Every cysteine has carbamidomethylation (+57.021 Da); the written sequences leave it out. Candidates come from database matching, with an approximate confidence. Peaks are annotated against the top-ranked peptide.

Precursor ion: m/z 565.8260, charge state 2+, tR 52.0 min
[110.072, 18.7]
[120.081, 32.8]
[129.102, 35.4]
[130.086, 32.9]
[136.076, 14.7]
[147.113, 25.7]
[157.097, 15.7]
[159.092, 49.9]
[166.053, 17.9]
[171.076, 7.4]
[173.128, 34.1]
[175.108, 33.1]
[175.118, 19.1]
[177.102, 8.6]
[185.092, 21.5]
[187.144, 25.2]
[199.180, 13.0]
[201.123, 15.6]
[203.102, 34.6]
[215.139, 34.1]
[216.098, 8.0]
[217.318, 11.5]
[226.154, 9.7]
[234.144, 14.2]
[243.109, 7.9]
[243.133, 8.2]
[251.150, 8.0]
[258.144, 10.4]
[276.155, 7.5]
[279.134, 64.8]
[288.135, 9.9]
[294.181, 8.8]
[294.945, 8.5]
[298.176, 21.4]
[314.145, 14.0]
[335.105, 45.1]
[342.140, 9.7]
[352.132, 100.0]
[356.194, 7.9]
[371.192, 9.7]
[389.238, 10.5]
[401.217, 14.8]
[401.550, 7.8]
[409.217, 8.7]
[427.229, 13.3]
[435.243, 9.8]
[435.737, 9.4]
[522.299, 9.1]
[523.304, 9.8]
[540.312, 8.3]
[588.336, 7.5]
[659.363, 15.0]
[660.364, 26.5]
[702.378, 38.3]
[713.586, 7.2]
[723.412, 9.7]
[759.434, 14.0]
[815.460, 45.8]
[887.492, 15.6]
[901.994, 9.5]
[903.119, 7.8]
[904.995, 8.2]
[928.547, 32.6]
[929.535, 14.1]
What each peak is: y1 at 147.113; y2 at 276.155; y3 at 389.238; y5 at 588.336; y6 at 702.378; y7 at 815.460; y8 at 928.547; b2 at 203.102; y1-H2O at 129.102; y1-NH3 at 130.086; y2-H2O at 258.144; b2-H2O at 185.092; b3-H2O at 298.176; a2 at 175.108; NQA internal at 314.145; LNQ internal at 356.194; LNQA internal at 427.229
First choice: TTILNQAIEK
Confidence: almost certain, 99%
Other contenders: none
Mods: none; Theoretical neutral mass: 1129.6343 Da; Cleavages seen: 7 of 9; Protein match: Origin recognition complex, subunit 4 (A0A0F7SSM2); Measured neutral mass: 1129.637 Da

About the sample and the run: Derived from Phaffia rhodozyma. Sample conditions: strain: CBS 6938; material: cells; time: 12 h culture; extract: K-ε-GG ubiquitin remnant peptide enrichment. Peptides were produced with trypsin as the protease. Fragmentation by HCD; spectra measured on Q Exactive HF-X.